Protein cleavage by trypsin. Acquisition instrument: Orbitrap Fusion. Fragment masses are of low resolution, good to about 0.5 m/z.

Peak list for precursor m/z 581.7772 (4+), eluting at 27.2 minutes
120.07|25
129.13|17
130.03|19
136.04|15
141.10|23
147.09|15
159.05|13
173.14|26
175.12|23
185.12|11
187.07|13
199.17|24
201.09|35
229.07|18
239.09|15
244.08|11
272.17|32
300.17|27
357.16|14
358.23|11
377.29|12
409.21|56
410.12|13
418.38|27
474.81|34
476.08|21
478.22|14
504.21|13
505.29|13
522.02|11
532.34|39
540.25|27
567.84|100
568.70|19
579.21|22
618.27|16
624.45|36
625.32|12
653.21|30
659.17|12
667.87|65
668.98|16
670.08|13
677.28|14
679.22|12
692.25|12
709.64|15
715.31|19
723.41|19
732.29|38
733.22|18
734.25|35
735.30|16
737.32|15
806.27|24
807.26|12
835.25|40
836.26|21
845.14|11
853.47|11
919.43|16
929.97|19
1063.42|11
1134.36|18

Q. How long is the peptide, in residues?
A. It contains 20 residues.

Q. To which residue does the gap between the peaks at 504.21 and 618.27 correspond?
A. Peak-to-peak difference 114.06; matches asparagine (N), residue mass 114.04.

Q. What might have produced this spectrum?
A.
- LWGFNNEESIADITGHMPHR 99%

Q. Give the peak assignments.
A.
- 175.12: y1
- 409.21: y3
- 540.25: y4
- 677.28: y5
- 734.25: y6
- 835.25: y7
- 418.38: y7^2
- 474.81: y8^2
- 1063.42: y9
- 532.34: y9^2
- 567.84: y10^2
- 624.45: y11^2
- 667.87: y12^2
- 300.17: b2
- 357.16: b3
- 504.21: b4
- 618.27: b5
- 715.31: b6-17
- 272.17: a2
- 732.29: b6 or y13^2
- 120.07: immonium F
- 159.05: immonium W
- 410.12: y3 13C
- 735.30: y6 13C
- 836.26: y7 13C

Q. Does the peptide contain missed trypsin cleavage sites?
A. No site was missed.

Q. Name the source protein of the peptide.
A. SD09427p (U4-U6-60K, Q9VVI0, Drosophila melanogaster), residues 336 to 355.